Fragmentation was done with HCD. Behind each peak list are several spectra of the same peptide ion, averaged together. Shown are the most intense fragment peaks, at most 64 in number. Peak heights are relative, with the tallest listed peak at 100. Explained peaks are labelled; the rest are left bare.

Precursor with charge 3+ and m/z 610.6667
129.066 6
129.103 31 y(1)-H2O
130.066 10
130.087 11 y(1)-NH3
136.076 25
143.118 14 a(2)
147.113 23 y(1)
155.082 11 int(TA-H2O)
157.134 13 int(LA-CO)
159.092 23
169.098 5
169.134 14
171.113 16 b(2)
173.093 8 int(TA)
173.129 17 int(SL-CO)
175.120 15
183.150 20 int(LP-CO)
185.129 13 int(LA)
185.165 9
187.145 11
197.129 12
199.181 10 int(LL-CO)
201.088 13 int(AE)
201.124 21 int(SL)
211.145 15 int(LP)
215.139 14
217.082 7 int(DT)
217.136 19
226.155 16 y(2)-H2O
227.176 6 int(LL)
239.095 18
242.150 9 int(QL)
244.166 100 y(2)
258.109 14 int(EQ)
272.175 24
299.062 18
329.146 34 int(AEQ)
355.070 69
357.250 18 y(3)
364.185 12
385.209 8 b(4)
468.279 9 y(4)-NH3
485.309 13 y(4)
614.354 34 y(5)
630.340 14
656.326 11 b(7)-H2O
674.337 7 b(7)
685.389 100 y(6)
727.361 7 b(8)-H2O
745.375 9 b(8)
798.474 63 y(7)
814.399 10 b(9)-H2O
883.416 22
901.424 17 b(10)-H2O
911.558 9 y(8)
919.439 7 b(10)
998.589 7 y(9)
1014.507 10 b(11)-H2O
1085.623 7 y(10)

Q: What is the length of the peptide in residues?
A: It contains 18 residues.

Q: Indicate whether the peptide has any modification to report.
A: No modification to report.

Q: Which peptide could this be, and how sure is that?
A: LGVDTSTASSLLAEQLPK
Estimated confidence: 99%

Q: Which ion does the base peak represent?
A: At m/z 244.166: y(2), corresponding to the last 2 residues (PK), charge 1+.

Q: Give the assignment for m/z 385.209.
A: The peak at m/z 385.209 comes from b(4), that is, the first 4 residues (LGVD), charge 1+.

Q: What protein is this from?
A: Uncharacterized protein YidB (yidB, P09996), residues 82 to 99.